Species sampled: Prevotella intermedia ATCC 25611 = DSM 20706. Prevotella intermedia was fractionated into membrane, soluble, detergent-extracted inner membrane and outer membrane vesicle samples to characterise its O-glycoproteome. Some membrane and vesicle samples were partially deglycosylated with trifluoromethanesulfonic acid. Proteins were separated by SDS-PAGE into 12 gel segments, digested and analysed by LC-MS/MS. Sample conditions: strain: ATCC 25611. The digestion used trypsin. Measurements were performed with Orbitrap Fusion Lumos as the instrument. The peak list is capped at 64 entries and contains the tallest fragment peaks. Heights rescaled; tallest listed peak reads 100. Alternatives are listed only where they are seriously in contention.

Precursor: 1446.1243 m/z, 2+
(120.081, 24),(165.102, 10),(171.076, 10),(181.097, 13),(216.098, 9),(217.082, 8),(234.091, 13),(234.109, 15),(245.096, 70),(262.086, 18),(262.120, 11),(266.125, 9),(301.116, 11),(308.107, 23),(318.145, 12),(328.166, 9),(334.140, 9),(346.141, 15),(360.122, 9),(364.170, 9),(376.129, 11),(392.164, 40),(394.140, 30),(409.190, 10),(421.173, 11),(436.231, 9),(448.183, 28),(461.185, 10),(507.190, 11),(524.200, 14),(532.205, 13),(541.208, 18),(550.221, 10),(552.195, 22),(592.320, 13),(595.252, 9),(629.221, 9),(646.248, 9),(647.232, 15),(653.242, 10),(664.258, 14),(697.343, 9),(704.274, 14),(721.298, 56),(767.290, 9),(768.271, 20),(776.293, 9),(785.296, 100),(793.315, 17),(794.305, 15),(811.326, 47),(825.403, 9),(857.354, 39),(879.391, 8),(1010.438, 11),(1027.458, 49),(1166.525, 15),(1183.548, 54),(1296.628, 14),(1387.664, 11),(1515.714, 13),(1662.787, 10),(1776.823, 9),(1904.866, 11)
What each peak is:
234.11,y2 +TN
394.14,y3 +C(cam)
541.21,y4 +F
785.30,y6 +PM(ox)
217.08,b2 +DT
421.17,b4 +FG
664.26,b6 +EN
811.33,b7 +F
1387.66,b13
1515.71,b14 +Q
1662.79,b15 +F
1776.82,b16 +N
216.10,y2-18
376.13,y3-18
721.30,y6-64
767.29,y6-18
768.27,y6-17
346.14,b3-18
532.21,b5-18
646.25,b6-18
647.23,b6-17
793.32,b7-18
794.31,b7-17
301.12,GEN internal
334.14,FGE internal
360.12,DPM(ox) internal
392.16,PM(ox)F internal
436.23,GIHQ internal
448.18,FGEN internal
507.19,DPM(ox)F internal
552.20,PM(ox)FC(cam) internal
653.24,PM(ox)FC(cam)T internal
120.08,immonium F
Putative peptide: DTFGENFIGVGIHQFNQSDPM(ox)FC(cam)TN
Posterior probability: 95%
Other contenders: none found
Modified residues: oxidation on M21 and carbamidomethylation on C23
Chemical formula: C126H179N33O42S2
Error: +0.5 ppm
Cleavages seen: 12 of 24
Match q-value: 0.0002
Observed mass: 2890.234 Da
Cleavage: one end was not made by the enzyme